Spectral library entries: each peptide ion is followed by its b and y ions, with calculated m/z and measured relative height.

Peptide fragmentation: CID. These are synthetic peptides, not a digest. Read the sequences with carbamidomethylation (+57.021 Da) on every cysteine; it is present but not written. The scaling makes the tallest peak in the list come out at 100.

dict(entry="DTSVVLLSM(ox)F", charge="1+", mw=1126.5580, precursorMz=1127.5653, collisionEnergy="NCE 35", peaks=[(400.1537, 9, "y3"), (403.1823, 1, "b4"), (502.2508, 7, "b5"), (513.2377, 17, "y4"), (615.3348, 40, "b6"), (626.3218, 50, "y5"), (725.3902, 26, "y6"), (728.4189, 100, "b7"), (815.4509, 47, "b8"), (824.4586, 6, "y7"), (911.4907, 5, "y8"), (962.4863, 92, "b9"), (1012.5383, 1, "y9")])

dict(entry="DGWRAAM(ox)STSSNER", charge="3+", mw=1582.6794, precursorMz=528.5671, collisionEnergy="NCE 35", peaks=[(173.0557, 1, "b2"), (175.1190, 12, "y1"), (253.1219, 1, "y4^2"), (258.1217, 2, "b4^2"), (296.6379, 5, "y5^2"), (304.1616, 3, "y2"), (329.1588, 5, "b6^2"), (347.1617, 6, "y6^2"), (359.1350, 6, "b3"), (390.6778, 4, "y7^2"), (402.6765, 29, "b7^2"), (418.2045, 20, "y3"), (446.1925, 18, "b8^2"), (464.1955, 12, "y8^2"), (496.7164, 70, "b9^2"), (505.2365, 38, "y4"), (515.2361, 4, "b4"), (535.2325, 1, "y10^2"), (540.2324, 7, "b10^2"), (583.7484, 2, "b11^2"), (586.2732, 5, "b5"), (592.2686, 100, "y5"), (613.2831, 17, "y11^2"), (657.3104, 10, "b6"), (693.3162, 13, "y6"), (705.2911, 5, "b13^2"), (706.3228, 11, "y12^2"), (734.8335, 5, "y13^2"), (780.3483, 15, "y7"), (804.3458, 7, "b7"), (891.3777, 4, "b8"), (927.3836, 3, "y8"), (992.4254, 2, "b9")])

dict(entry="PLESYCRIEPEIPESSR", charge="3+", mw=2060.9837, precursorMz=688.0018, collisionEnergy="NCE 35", peaks=[(211.1441, 4, "b2"), (262.1510, 1, "y2"), (288.1428, 4, "y5^2"), (340.1867, 9, "b3"), (344.6848, 1, "y6^2"), (349.1830, 4, "y3"), (409.2061, 1, "y7^2"), (427.2187, 2, "b4"), (453.7105, 3, "b7^2"), (457.7325, 14, "y8^2"), (478.2256, 2, "y4"), (510.2526, 6, "b8^2"), (522.2538, 1, "y9^2"), (575.2784, 80, "y5"), (590.2820, 1, "b5"), (623.3002, 2, "b10^2"), (656.8464, 2, "y11^2"), (688.3624, 1, "y6"), (736.8618, 10, "y12^2"), (744.3636, 15, "b12^2"), (750.3127, 1, "b6"), (792.8900, 1, "b13^2"), (817.4050, 2, "y7"), (818.3934, 10, "y13^2"), (857.4113, 1, "b14^2"), (861.9094, 36, "y14^2"), (906.4138, 1, "b7"), (914.4578, 32, "y8"), (926.4307, 100, "y15^2"), (944.4433, 1, "b16^2"), (982.9727, 19, "y16^2"), (1019.4979, 2, "b8"), (1043.5004, 3, "y9"), (1148.5405, 11, "b9"), (1156.5845, 1, "y10"), (1245.5933, 1, "b10"), (1374.6359, 1, "b11"), (1487.7198, 1, "b12")])

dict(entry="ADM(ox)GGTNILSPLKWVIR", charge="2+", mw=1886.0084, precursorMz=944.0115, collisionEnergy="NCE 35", peaks=[(288.2030, 2, "y2"), (334.1067, 1, "b3"), (387.2714, 4, "y3"), (391.1282, 1, "b4"), (448.1497, 1, "b5"), (549.1973, 2, "b6"), (556.3530, 1, "y9^2"), (573.3508, 15, "y4"), (663.2403, 3, "b7"), (669.9164, 2, "y11^2"), (701.4457, 4, "y5"), (720.4403, 3, "y12^2"), (776.3243, 8, "b8"), (777.4617, 10, "y14^2"), (800.4136, 2, "b15^2"), (814.5298, 3, "y6"), (850.9794, 100, "y15^2"), (856.9556, 2, "b16^2"), (889.4084, 8, "b9"), (908.4929, 7, "y16^2"), (976.4404, 3, "b10"), (998.6146, 41, "y8"), (1073.4932, 1, "b11"), (1111.6986, 35, "y9"), (1186.5773, 1, "b12"), (1224.7827, 7, "y10"), (1314.6722, 1, "b13"), (1338.8256, 6, "y11"), (1439.8733, 1, "y12"), (1496.8948, 1, "y13"), (1500.7516, 2, "b14"), (1553.9163, 1, "y14"), (1599.8199, 1, "b15"), (1712.9041, 3, "b16"), (1815.9785, 1, "y16")])

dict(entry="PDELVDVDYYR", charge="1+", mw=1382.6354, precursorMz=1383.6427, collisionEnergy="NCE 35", peaks=[(455.2137, 2, "b4"), (501.2456, 36, "y3"), (554.2820, 2, "b5"), (616.2725, 4, "y4"), (669.3090, 3, "b6"), (715.3409, 64, "y5"), (768.3774, 1, "b7"), (830.3679, 5, "y6"), (883.4044, 3, "b8"), (929.4363, 3, "y7"), (1042.5204, 22, "y8"), (1046.4677, 3, "b9"), (1171.5630, 100, "y9"), (1209.5310, 1, "b10"), (1286.5900, 2, "y10")])

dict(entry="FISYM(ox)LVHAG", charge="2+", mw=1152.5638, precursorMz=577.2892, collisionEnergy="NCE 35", peaks=[(261.1598, 17, "b2"), (284.1353, 12, "y3"), (322.1653, 1, "y6^2"), (348.1918, 4, "b3"), (383.2037, 4, "y4"), (447.2129, 6, "y8^2"), (496.2878, 8, "y5"), (503.7549, 3, "y9^2"), (504.2546, 8, "b8^2"), (511.2551, 4, "b4"), (539.7731, 11, "b9^2"), (643.3232, 7, "y6"), (658.2905, 3, "b5"), (771.3746, 4, "b6"), (806.3865, 10, "y7"), (870.4430, 12, "b7"), (893.4186, 100, "y8"), (1006.5026, 1, "y9"), (1007.5019, 2, "b8")])